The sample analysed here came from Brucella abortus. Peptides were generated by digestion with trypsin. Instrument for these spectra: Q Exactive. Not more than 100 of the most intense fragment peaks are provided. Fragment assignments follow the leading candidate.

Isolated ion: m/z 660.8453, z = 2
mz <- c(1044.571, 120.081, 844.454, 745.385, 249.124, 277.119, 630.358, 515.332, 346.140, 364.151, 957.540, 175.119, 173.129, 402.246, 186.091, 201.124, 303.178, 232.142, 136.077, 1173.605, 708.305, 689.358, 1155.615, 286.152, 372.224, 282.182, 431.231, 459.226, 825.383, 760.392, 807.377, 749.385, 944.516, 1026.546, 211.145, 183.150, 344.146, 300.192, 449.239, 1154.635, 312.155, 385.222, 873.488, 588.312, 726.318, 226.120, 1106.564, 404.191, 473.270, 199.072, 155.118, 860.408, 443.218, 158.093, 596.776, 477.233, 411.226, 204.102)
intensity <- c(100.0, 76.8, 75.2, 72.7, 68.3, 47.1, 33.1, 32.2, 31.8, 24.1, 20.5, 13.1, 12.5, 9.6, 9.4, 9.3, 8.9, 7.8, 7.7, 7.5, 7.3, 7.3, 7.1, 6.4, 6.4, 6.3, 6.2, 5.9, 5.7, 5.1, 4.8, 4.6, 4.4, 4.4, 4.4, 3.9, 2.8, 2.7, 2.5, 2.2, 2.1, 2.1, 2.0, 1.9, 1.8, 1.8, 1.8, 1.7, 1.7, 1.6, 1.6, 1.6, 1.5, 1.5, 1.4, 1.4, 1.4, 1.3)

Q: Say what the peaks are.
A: 175.119 y1, 303.178 y2, 402.246 y3, 515.332 y4, 630.358 y5, 745.385 y6, 844.454 y7, 957.540 y8, 1044.571 y9, 1173.605 y10, 277.119 b2, 364.151 b3, 477.233 b4, 158.093 y1-17, 286.152 y2-17, 385.222 y3-17, 346.140 b3-18, 459.226 b4-18, 249.124 a2, 449.239 a4, 173.129 internal SL-28, 201.124 internal SL, 282.182 internal SLV-18, 300.192 internal SLV, 344.146 internal DDL, 120.081 F immonium

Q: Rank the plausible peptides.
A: FESLVDDLVQR (confidence 99%)

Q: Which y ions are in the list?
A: y1, y2, y3, y4, y5, y6, y7, y8, y9 and y10.

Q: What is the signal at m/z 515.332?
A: The signal at m/z 515.332 is annotated y4: the last 4 residues (LVQR), charge 1+.

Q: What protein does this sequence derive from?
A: Chaperone protein DnaK (dnaK, Q57AD7), residues 300 to 310.

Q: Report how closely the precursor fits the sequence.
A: theoretical_mz=660.8433; error=+3.0 ppm.